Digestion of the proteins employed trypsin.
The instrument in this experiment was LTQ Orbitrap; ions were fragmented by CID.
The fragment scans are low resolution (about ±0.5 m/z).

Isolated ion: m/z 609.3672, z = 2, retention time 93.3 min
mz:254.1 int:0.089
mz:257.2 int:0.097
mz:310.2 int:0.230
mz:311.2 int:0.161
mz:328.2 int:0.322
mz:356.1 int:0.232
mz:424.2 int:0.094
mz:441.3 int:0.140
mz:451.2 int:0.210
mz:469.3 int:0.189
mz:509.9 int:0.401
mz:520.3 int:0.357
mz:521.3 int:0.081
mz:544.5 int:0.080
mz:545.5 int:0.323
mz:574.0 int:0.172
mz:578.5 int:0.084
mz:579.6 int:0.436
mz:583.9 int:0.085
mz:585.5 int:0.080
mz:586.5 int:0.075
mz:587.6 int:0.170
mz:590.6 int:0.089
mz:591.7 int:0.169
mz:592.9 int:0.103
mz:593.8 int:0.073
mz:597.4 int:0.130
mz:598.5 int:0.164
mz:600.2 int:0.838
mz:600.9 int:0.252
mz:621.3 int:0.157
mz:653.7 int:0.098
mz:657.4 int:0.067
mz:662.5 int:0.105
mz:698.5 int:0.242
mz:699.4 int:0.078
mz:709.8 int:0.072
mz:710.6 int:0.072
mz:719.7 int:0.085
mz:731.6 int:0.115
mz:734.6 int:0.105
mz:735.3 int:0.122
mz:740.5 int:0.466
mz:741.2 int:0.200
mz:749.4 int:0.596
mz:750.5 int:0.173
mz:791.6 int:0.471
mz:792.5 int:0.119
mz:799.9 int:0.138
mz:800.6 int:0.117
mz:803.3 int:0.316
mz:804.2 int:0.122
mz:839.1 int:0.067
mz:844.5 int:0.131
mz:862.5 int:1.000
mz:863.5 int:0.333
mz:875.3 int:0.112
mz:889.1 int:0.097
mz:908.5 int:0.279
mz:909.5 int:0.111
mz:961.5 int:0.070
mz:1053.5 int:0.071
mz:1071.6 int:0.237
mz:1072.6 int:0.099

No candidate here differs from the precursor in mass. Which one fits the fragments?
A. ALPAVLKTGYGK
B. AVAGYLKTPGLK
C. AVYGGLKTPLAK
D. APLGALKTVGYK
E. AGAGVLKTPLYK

E

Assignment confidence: firm
Assigned peaks: 862.5 (y7) | 600.2 (precursor-18^2+) | 749.4 (y6) | 509.9 (y9^2+) | 520.3 (y4) | 863.5 (y7 13C) | 545.5 (y10^2+) | 328.2 (a5) | 908.5 (b10) | 698.5 (b8) | 1071.6 (b11) | 356.1 (b5) | 310.2 (y2) | 451.2 (b6-18) | 469.3 (b6) | 750.5 (y6 13C) | 574.0 (y11^2+) | 621.3 (y5) | 844.5 (y7-18) | 597.4 (b7) | 909.5 (b10 13C) | 257.2 (b4) | 521.3 (y4 13C) | 699.4 (b8 13C) | 1053.5 (b11-18) | 961.5 (y8)